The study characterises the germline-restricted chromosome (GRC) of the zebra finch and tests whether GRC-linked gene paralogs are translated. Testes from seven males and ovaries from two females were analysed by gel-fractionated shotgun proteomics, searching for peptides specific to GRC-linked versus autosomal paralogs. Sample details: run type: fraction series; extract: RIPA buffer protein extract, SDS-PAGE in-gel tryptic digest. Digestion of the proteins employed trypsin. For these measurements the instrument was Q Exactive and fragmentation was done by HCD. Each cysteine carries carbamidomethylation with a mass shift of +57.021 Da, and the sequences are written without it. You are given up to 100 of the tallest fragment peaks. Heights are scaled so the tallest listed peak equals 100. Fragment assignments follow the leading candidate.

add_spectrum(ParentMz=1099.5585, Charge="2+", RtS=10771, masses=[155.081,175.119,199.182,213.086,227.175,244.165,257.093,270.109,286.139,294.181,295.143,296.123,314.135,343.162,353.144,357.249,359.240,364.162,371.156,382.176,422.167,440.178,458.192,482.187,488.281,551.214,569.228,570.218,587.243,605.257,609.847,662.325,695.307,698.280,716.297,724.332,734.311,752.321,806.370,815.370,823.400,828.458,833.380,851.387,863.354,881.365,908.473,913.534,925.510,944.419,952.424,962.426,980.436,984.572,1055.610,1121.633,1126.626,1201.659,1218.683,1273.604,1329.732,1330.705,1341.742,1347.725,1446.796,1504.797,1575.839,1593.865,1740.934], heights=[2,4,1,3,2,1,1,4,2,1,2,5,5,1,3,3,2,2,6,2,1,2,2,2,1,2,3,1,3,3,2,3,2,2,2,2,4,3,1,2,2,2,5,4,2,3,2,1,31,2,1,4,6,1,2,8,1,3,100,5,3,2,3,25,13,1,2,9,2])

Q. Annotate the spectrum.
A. y12 1218.683 | y9 925.510 | y13 1347.725 | y14 1446.796 | y15 1593.865 | y11 1121.633 | b4 371.156 | b9 980.436 | int PDT 314.135 | b8-H2O 833.380 | int PDT-H2O 296.123 | b12 1273.604 | y1 175.119 | b3 270.109 | b7-H2O 734.311 | b9-H2O 962.426 | b8 851.387 | b7 752.321 | b6-H2O 587.243 | b4-H2O 353.144 | y12-NH3 1201.659 | int PD 213.086 | b6 605.257 | y13-NH3 1330.705 | y16 1740.934 | b5-H2O 440.178 | y3 359.240 | a8 823.400 | y8 828.458 | y12++ 609.847 | int FF 295.143 | b5 458.192 | a7 724.332 | int PDTSFF 695.307 | int SFF 382.176 | b2 155.081 | a4 343.162 | y4 488.281 | int PPV 294.181

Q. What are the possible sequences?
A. {"GPDTSFFVEPPVPPAATEAIR": "near certain"}

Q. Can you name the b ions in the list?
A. b2, b3, b4, b5, b6, b7, b8, b9 and b12.